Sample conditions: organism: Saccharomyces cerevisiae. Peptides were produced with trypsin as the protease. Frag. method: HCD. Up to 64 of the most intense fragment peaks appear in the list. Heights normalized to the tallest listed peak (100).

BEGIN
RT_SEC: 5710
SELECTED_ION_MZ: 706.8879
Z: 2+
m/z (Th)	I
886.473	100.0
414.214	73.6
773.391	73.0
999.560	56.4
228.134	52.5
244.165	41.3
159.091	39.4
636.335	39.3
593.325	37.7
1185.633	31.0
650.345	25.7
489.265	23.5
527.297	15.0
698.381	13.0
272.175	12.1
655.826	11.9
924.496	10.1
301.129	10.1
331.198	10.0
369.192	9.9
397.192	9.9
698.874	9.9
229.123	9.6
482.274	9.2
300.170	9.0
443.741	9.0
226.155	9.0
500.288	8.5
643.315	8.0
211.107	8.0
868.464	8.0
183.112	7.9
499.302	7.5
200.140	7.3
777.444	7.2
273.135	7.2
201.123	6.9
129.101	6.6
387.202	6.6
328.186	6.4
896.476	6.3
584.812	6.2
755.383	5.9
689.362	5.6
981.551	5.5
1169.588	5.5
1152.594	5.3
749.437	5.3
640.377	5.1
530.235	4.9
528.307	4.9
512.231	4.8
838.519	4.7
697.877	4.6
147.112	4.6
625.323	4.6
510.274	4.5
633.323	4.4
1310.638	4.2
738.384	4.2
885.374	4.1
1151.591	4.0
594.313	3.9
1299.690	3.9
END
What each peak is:
y_1 147.11
y_2 244.17
y_3 331.20
y_5 489.27
y_6 636.34
y_7 773.39
y_7++ 387.20
y_8 886.47
y_8++ 443.74
y_9 999.56
y_9++ 500.29
y_10 1185.63
y_10++ 593.33
y_11 1299.69
y_11++ 650.35
b_2 228.13
b_3 414.21
b_4 527.30
b_5 640.38
b_6 777.44
b_7 924.50
b_10 1169.59
y_1-H2O 129.10
y_2-H2O 226.16
y_7-H2O 755.38
y_8-H2O 868.46
y_9-H2O 981.55
y_10-NH3++ 584.81
b_2-NH3 211.11
b_3-NH3 397.19
b_4-NH3 510.27
b_10-H2O 1151.59
b_10-NH3 1152.59
b_11-NH3++ 625.32
a_2 200.14
a_4 499.30
precursor-H2O++ 697.88
precursor-NH3++ 698.38
internal WI-CO 272.18
internal NW-CO 273.14
internal WI 300.17
internal NW 301.13
imm. W 159.09
Ranking:
1. LNWILHFGTSPK - 99%
Backbone bonds with an ion: 10 of 11; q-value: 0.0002; Precursor neutral mass: 1411.761 Da